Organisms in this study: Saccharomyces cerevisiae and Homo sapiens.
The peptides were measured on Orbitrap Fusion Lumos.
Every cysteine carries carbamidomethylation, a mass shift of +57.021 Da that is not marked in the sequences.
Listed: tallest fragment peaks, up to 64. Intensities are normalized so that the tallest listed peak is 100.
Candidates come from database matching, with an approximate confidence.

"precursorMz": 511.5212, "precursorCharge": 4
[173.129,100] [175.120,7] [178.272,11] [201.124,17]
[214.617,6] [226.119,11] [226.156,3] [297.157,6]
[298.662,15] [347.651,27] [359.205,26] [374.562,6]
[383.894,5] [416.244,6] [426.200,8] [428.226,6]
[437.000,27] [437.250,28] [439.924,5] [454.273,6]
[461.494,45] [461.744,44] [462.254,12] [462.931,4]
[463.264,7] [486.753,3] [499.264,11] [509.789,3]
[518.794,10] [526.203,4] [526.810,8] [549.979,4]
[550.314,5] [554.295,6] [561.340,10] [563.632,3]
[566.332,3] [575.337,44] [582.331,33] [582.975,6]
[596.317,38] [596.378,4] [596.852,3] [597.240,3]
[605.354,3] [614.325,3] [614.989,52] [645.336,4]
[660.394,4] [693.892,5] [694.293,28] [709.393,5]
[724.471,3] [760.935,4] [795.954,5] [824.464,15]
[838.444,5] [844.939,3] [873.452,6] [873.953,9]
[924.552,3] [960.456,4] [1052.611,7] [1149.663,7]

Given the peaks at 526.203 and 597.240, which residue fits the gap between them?
Gap: 71.037 | Match: alanine (A) | Residue mass: 71.037

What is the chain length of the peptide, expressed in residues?
Its length is 19 residues.

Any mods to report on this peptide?
Yes. Reportable: phosphorylation on S16.

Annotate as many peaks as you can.
  175.12 y1 +R
  359.21 y3 +PS
  526.20 y4 +S(+79.97)
  597.24 y5 +A
  694.29 y6 +P
  347.65 y6^2
  645.34 y11^2
  844.94 y15^2
  563.63 y15^3
  873.45 y16^2 +G
  614.99 y17^3 +P
  461.49 y17^4
  201.12 b2 +SI
  428.23 y4-H3PO4
  214.62 y4-H3PO4^2
  499.26 y5-H3PO4
  596.32 y6-H3PO4
  298.66 y6-H3PO4^2
  838.44 y8-H3PO4
  660.39 y12-H3PO4^2
  795.95 y15-H3PO4^2
  824.46 y16-H3PO4^2
  173.13 a2
  226.12 int(PGA)
  226.16 int(KP)
  297.16 int(PGAA)
  426.20 int(PGAAE)
  554.30 int(PGAAEK)
  596.38 int(PKKEI)
  461.74 y17^4 isotope
  873.95 y16^2 isotope

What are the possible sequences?
SIPGAAEKPKKEIPAS(+79.97)PSR 0.98